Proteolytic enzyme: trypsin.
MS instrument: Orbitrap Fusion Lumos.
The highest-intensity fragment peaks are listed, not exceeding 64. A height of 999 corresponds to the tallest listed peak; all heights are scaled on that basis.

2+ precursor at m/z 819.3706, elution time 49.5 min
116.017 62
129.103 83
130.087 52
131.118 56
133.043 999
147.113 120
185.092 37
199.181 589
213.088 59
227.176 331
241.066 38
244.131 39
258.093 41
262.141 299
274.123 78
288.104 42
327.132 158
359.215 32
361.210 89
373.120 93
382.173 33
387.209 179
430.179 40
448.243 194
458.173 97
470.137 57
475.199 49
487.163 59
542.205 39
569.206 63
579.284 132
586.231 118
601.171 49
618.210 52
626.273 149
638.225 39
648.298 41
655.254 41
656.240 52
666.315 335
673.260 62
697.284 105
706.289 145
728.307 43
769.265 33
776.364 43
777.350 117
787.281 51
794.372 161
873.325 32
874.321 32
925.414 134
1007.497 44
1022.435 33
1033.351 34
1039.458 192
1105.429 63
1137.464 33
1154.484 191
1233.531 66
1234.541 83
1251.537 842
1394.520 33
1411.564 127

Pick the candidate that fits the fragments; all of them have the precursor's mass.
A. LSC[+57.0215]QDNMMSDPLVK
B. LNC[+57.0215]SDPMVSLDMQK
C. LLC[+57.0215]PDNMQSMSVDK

C, LLC[+57.0215]PDNMQSMSVDK.

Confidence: confident
Fragment matches: 133.043 imm. C(cam) | 1251.537 y11 | 199.181 a2 | 666.315 y6 | 227.176 b2 | 262.141 y2 | 448.243 y4 | 1039.458 y9 | 1154.484 y10 | 387.209 b3 | 794.372 y7 | 327.132 PDN internal | 626.273 y11++ | 706.289 y12++ | 925.414 y8 | 579.284 y5 | 1411.564 y12 | 147.113 y1 | 586.231 PDNMQ internal | 777.350 y7-NH3 | 697.284 y12-H2O++ | 458.173 PDNM internal | 373.120 C[+57.0215]PD internal | 361.210 y3 | 129.103 y1-H2O | 1234.541 y11-H2O iso1 | 274.123 LC[+57.0215] internal | 1233.531 y11-H2O | 673.260 PDNMQS internal | 213.088 PD internal | 487.163 C[+57.0215]PDN internal | 130.087 y1-NH3 | 776.364 y7-H2O | 258.093 C[+57.0215]P internal | 648.298 y6-H2O | 244.131 y2-H2O | 185.092 PD-CO internal | 1137.464 y10-NH3 | 1022.435 y9-NH3 | 359.215 a3